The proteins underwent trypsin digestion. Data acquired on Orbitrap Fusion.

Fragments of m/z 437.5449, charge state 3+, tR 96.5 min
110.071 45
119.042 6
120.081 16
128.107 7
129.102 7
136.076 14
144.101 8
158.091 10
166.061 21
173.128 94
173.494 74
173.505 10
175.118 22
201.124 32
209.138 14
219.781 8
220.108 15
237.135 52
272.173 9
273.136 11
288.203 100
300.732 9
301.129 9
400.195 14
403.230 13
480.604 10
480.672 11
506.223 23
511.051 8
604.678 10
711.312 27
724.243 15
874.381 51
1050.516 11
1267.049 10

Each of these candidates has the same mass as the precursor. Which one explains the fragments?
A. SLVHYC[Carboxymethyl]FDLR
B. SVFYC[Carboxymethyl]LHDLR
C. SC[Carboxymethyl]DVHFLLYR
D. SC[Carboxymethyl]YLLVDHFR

The peptide is SLVHYC[Carboxymethyl]FDLR (A). The number of matched b and y ions is 7 for A, 3 for B, 1 for C and 1 for D.

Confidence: firm, 99%
Fragment ions:
mz,ion
175.118,y1
288.203,y2
403.230,y3
711.312,y5
874.381,y6
506.223,y7^2+
201.124,b2
158.091,y1-NH3
173.128,a2
209.138,int(VH-CO)
237.135,int(VH)
273.136,int(HY-CO)
301.129,int(HY)
110.071,imm. H
120.081,imm. F
136.076,imm. Y